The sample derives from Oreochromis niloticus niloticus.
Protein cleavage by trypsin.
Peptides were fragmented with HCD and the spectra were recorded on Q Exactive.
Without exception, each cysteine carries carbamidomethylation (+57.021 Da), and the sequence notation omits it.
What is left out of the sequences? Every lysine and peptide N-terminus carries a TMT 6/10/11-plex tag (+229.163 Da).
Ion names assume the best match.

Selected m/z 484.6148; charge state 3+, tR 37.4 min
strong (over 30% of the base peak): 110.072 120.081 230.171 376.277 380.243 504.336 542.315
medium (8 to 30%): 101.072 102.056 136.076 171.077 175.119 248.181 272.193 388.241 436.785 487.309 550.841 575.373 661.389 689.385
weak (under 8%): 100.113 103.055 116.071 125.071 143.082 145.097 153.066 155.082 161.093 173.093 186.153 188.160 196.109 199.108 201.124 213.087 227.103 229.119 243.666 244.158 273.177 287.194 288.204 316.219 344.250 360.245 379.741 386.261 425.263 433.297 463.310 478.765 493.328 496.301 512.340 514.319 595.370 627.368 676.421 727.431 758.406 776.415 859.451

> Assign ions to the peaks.
mz,ion
376.277,y1
504.336,y2
575.373,y3
676.421,y4
287.194,b1
388.241,b2
542.315,b4
689.385,b5
776.415,b6
487.309,y2-17
244.158,y2-17^2+
758.406,b6-18
859.451,b7-18
360.245,a2
514.319,a4
661.389,a5
145.097,int. TA-28
155.082,int. PG
173.093,int. TA
199.108,int. TP
101.072,Q immonium
120.081,F immonium
230.171,tag ion

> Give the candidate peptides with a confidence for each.
GTPGFSTAQK (0.99)

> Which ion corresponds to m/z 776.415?
For m/z 776.415, the assignment is b6: the first 6 residues (GTPGFS), charge 1+.